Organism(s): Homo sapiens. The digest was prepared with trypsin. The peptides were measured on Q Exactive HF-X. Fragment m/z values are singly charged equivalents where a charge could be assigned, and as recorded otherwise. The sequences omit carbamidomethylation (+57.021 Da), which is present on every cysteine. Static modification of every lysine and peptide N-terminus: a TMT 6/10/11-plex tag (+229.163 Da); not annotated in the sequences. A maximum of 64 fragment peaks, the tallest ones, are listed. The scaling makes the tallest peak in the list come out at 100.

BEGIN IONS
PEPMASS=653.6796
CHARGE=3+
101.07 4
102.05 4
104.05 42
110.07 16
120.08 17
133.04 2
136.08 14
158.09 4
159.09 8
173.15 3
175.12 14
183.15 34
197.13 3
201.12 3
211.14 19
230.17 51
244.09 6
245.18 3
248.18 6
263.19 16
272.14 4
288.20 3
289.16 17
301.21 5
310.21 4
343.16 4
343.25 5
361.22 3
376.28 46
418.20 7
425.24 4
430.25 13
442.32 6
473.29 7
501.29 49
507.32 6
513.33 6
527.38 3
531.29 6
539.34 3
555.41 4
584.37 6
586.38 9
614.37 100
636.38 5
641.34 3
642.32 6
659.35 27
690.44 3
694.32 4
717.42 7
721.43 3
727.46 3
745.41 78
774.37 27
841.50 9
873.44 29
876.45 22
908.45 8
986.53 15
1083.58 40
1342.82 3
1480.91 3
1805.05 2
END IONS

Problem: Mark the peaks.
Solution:
mz,ion
175.12,y1 +R
289.16,y2 +N
418.20,y3 +E
531.29,y4 +L
659.35,y5 +Q
774.37,y6 +D
873.44,y7 +V
986.53,y8 +L
1083.58,y9 +P
301.21,b1 +A
430.25,b2 +E
501.29,b3 +A
614.37,b4 +L
745.41,b5 +M
876.45,b6 +M
158.09,y1-NH3
272.14,y2-NH3
641.34,y5-H2O
642.32,y5-NH3
473.29,a3
586.38,a4
717.42,a5
183.15,PL-CO internal
211.14,PL internal
244.09,DQ internal
310.21,PLV internal
343.16,VDQ internal
425.24,PLVD internal
101.07,Q immonium
102.05,E immonium
104.05,M immonium
230.17,cleaved tag

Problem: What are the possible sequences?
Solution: AEALMMPLVDQLENR, probability 0.99

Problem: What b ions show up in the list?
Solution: b1, b2, b3, b4, b5 and b6.